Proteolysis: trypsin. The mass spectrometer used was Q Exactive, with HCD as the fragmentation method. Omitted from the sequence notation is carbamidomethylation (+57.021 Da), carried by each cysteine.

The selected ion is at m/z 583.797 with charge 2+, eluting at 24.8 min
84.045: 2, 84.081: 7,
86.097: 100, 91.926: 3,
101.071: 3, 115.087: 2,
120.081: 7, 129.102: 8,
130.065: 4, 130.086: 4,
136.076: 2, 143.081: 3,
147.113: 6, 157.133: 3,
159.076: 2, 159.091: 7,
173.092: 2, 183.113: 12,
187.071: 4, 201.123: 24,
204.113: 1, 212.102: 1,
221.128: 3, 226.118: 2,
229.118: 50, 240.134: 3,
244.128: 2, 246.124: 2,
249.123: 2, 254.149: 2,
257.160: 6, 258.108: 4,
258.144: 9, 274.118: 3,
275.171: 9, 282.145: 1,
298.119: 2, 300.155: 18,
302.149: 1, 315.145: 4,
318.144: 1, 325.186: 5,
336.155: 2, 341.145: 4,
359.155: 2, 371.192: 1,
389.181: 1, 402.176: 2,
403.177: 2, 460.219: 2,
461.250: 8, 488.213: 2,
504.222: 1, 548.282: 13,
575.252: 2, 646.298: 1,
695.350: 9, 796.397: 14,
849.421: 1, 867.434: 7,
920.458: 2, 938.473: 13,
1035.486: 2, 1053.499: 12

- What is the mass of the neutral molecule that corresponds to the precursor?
  By the relation M = (m/z − 1.00728) × 2, M is 1165.579 Da.

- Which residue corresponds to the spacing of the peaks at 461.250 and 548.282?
  Observed 87.032, residue mass 87.032, matched to serine (S).

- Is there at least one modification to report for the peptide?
  No, there is none to report.

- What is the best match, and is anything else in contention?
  {"IDAATFSWQK": "99%"}

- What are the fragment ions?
  147.113 (y1+); 275.171 (y2+); 461.250 (y3+); 548.282 (y4+); 695.350 (y5+); 796.397 (y6+); 867.434 (y7+); 938.473 (y8+); 1053.499 (y9+); 229.118 (b2+); 300.155 (b3+); 371.192 (b4+); 129.102 (y1-H2O+); 130.086 (y1-NH3+); 257.160 (y2-H2O+); 258.144 (y2-NH3+); 849.421 (y7-H2O+); 920.458 (y8-H2O+); 1035.486 (y9-H2O+); 282.145 (b3-H2O+); 201.123 (a2+); 115.087 (internal AA-CO); 143.081 (internal AA); 159.076 (internal DA-CO); 173.092 (internal AT); 187.071 (internal DA); 221.128 (internal TF-CO); 226.118 (internal AAT-H2O); 244.128 (internal AAT); 246.124 (internal SW-CO); 249.123 (internal TF); 258.108 (internal DAA); 274.118 (internal SW); 315.145 (internal WQ); 318.144 (internal TFS-H2O); 336.155 (internal TFS); 359.155 (internal DAAT); 402.176 (internal SWQ); 84.045 (imm. Q-NH3); 84.081 (imm. K-NH3); 86.097 (imm. L/I); 101.071 (imm. Q); 120.081 (imm. F); 159.091 (imm. W)

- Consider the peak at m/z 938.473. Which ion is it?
  The ion at m/z 938.473 is y8+, corresponding to the last 8 residues (AATFSWQK), charge 1+.

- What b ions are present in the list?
  b2, b3 and b4.

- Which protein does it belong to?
  phosphoserine transaminase (Cthe_0295, A3DC54, Acetivibrio thermocellus), residues 181 to 190.